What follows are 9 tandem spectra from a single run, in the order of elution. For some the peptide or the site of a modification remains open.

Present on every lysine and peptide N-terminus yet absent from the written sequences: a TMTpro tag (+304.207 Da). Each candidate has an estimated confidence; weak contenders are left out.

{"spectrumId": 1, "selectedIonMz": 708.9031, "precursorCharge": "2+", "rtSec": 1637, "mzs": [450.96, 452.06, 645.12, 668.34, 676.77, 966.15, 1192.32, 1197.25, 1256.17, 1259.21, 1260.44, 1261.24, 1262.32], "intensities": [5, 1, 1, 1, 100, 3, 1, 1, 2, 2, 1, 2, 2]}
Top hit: M(ox)EQGTVK 90%
PTMs: oxidation on M1
Explained peaks: 450.96: y1+ | 966.15: b6+

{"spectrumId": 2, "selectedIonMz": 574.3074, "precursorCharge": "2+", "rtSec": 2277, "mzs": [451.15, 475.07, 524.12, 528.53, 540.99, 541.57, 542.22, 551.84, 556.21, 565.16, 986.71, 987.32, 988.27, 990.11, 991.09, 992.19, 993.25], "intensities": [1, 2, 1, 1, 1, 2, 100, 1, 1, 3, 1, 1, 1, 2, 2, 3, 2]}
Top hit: TYSLGM(ox)R 60% or something else 40%
Explained peaks: 475.07: y4-NH3+ | 541.57: a2+ | 565.16: p-H2O++

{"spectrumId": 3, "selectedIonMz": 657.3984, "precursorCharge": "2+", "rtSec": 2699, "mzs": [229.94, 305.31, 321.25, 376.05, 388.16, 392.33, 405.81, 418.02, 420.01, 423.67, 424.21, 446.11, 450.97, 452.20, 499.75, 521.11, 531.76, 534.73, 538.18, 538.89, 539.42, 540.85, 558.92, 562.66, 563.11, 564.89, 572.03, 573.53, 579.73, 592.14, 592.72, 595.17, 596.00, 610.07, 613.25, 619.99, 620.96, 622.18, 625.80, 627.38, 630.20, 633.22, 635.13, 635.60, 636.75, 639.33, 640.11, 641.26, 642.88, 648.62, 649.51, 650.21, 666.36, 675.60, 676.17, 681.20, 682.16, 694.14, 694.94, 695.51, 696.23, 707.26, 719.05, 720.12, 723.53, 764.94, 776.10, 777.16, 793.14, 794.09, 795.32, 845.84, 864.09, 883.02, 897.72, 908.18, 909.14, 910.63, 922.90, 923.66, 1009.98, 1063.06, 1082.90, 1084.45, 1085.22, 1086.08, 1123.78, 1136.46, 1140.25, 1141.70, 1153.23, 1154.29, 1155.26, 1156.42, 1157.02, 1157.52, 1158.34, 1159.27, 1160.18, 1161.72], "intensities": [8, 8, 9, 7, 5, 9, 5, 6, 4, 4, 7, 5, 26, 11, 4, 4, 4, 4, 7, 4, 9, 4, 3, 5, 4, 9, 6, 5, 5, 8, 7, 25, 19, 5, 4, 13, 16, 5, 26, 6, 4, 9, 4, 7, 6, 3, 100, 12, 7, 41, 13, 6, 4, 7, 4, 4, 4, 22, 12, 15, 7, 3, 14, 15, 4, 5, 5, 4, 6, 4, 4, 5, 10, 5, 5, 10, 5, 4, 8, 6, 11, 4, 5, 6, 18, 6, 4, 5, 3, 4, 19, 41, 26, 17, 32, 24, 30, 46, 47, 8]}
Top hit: SEVVGSK 90%
PTMs: only the fixed ones
Explained peaks: 450.97: y1+ | 538.18: y2+ | 592.14: a3+ | 595.17: y3+ | 619.99: b3+ | 676.17: y4-H2O+ | 694.14: y4+ | 719.05: b4+ | 793.14: y5+ | 794.09: y5+ iso1

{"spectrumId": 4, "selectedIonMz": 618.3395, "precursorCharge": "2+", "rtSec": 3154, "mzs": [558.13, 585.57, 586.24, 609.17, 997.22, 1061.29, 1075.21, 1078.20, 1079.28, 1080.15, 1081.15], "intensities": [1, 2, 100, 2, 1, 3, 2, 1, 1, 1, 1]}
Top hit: GIM(ox)PNIDR 60% or something else 40%
Explained peaks: 1061.29: b7+

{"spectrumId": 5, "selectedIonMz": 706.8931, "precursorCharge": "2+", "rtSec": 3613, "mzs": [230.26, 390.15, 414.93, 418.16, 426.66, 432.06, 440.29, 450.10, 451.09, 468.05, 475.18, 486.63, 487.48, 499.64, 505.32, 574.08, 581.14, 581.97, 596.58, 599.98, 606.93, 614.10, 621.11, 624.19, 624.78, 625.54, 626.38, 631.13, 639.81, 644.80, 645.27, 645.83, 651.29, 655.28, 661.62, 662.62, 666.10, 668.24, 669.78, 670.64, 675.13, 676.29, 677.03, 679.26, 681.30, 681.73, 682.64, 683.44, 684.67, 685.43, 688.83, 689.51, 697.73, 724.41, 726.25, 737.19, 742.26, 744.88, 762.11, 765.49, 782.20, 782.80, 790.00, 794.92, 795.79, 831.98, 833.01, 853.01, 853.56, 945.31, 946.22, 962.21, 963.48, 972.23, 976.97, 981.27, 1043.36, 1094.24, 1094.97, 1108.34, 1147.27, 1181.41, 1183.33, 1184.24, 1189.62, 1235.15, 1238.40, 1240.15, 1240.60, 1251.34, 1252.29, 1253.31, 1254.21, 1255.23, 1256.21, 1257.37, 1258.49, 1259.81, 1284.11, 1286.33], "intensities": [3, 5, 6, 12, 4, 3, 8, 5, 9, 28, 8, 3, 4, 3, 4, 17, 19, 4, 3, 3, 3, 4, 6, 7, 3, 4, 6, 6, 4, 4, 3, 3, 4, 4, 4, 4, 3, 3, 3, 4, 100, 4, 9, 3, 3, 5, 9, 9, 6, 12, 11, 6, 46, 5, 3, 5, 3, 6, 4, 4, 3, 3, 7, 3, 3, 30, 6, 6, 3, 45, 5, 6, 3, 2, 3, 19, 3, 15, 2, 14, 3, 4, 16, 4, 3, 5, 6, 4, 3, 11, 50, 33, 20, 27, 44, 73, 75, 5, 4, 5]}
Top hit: YISNAQIGSR 98%
PTMs: only the fixed ones
Explained peaks: 432.06: y4+ | 468.05: b1+ | 581.14: b2+ | 581.97: b2+ iso1 | 614.10: y6-NH3+ | 631.13: y6+ | 668.24: b3+ | 697.73: p-H2O++ | 782.20: b4+ | 945.31: y9+ | 946.22: y9+ iso1 | 981.27: b6+ | 1238.40: b9+

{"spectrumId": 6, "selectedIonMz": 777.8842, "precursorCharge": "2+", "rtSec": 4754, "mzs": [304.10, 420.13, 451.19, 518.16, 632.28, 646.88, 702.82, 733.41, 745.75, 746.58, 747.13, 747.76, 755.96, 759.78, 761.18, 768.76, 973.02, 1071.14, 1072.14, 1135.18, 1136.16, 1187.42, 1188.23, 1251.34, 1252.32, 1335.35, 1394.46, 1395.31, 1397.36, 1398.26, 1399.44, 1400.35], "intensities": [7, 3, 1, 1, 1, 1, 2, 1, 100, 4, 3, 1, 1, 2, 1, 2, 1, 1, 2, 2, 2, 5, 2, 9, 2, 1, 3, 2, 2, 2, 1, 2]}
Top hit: DVLEM(ox)EVDER 90%
PTMs: oxidation on M5
Explained peaks: 304.10: y2+ | 420.13: b1+ | 768.76: p-H2O++ | 1135.18: y9+ | 1136.16: y9+ iso1 | 1251.34: b8+ | 1252.32: b8+ iso1

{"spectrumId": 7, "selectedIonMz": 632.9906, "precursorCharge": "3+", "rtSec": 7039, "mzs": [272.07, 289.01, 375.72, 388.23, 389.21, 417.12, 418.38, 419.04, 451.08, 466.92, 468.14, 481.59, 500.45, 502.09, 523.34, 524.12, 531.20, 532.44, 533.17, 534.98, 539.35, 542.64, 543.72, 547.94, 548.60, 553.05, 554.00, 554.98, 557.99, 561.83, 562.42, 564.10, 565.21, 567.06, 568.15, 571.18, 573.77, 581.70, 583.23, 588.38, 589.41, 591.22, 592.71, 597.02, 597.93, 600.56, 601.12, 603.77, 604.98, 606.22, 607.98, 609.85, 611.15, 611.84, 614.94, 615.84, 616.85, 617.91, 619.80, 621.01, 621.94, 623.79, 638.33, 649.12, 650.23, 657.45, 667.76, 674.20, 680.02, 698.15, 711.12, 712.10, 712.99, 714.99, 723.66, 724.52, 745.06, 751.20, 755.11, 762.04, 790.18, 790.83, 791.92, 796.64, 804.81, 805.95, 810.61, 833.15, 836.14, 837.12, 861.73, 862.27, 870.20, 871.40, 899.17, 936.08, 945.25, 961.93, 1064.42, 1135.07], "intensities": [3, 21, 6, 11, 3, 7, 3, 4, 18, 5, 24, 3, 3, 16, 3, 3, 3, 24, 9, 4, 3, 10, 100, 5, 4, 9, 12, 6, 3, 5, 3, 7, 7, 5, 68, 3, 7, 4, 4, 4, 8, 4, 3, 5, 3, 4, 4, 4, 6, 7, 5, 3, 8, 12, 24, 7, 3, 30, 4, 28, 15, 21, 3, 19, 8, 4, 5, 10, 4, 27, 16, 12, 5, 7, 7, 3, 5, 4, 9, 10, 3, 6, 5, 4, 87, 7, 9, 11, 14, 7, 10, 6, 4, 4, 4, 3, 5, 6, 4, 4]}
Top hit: TVESDVEALM(ox)NVNR 90%
PTMs: oxidation on M10
Explained peaks: 289.01: y2+ | 388.23: y3+ | 389.21: y3+ iso1 | 468.14: b6++ | 502.09: y4+ | 532.44: b7++ | 568.15: b8++ | 606.22: a3+ | 649.12: y5+ | 650.23: y5+ iso1 | 698.15: b10++ | 755.11: b11++ | 762.04: y6+ | 804.81: b12++ | 833.15: y7+ | 836.14: b5+ | 837.12: b5+ iso1 | 861.73: b13++ | 1064.42: b7+

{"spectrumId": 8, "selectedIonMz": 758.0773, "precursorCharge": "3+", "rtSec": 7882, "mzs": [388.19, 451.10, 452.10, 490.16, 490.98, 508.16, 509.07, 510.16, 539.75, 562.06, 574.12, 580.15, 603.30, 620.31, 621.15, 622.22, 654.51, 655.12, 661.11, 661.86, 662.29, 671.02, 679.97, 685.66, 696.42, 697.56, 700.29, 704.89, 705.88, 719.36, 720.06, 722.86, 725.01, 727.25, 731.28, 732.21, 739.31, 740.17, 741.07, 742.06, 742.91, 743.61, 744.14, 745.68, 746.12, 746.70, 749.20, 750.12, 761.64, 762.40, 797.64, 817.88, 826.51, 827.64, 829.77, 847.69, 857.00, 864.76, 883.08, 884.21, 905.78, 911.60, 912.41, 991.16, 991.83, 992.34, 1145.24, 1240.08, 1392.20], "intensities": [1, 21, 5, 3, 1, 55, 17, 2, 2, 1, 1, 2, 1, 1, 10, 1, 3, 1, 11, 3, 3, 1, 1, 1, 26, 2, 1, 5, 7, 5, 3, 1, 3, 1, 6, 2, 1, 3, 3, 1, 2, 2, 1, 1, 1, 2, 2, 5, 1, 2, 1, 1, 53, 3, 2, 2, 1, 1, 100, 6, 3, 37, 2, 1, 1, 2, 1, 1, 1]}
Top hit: QEVPEEEYTIELGK 99%
PTMs: only the fixed ones
Explained peaks: 451.10: y1+ | 452.10: y1+ iso1 | 490.16: y2-H2O+ | 490.98: y2-H2O+ iso1 | 508.16: y2+ | 509.07: y2+ iso1 | 621.15: y3+ | 622.22: y3+ iso1 | 654.51: b8++ | 661.11: b3+ | 696.42: b9-H2O++ | 740.17: b4-H2O+ | 750.12: y4+ | 826.51: b11++ | 883.08: b12++ | 911.60: b13++

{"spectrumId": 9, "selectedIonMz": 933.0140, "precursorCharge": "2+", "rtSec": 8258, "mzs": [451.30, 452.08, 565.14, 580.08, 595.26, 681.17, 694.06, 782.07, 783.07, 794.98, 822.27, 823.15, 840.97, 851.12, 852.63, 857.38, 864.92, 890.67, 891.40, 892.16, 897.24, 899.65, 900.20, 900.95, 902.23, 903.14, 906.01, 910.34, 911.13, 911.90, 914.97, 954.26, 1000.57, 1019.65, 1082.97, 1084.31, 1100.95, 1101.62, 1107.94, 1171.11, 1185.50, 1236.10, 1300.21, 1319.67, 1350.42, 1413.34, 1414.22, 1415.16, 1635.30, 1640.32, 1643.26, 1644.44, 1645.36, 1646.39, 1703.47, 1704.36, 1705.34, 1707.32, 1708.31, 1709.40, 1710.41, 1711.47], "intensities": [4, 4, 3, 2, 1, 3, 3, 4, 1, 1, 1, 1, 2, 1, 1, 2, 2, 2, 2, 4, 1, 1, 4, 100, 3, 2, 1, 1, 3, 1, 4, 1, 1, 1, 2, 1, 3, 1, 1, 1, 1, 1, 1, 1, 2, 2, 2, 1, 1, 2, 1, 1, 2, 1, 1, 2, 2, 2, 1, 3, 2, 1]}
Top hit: FIEM(ox)IETTEK 90%
PTMs: oxidation on M4
Explained peaks: 451.30: y1+ | 565.14: b2+ | 580.08: y2+ | 681.17: y3+ | 694.06: b3+ | 782.07: y4+ | 783.07: y4+ iso1 | 911.13: y5+ | 1414.22: b9+ | 1415.16: b9+ iso1

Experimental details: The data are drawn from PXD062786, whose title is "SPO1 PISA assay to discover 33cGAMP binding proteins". Sample species: Bacillus phage SPO1. The digestion used trypsin. Spectra were recorded on Orbitrap Eclipse using CID fragmentation. Expect fragment mass errors of up to 0.5 m/z.